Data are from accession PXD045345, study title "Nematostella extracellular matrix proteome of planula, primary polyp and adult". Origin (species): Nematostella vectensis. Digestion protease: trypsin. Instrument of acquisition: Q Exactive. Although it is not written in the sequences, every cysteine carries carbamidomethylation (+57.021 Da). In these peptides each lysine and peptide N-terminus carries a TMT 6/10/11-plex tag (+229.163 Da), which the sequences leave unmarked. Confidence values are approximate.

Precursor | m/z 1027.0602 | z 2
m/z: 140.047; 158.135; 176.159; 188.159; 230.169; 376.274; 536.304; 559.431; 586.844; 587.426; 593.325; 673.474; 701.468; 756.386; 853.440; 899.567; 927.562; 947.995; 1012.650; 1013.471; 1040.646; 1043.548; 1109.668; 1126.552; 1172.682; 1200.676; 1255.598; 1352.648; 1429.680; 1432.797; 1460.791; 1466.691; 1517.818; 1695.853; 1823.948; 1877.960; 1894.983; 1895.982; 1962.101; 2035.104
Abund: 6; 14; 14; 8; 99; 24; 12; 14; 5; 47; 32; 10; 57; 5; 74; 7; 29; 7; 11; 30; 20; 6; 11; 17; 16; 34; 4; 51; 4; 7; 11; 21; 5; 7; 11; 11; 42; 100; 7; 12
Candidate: KNPELCPYGCK - 0.99
Modifications: only the fixed ones
Molecular formula: C82[13C]12H152N19[15N]3O24S2
Intensity explained: 71%
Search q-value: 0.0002
Ion assignments: [(230.169, "intact tag"), (853.440, "y5"), (701.468, "b2"), (1352.648, "y9"), (587.426, "b1"), (1200.676, "b6"), (593.325, "y3"), (1013.471, "y6"), (927.562, "b4"), (376.274, "y1"), (1466.691, "y10"), (1040.646, "b5"), (1126.552, "y7"), (1172.682, "a6"), (559.431, "a1"), (536.304, "y2"), (1012.650, "a5"), (1460.791, "b8"), (673.474, "a2"), (1432.797, "a8"), (899.567, "a4"), (1517.818, "b9"), (756.386, "y4"), (1255.598, "y8")]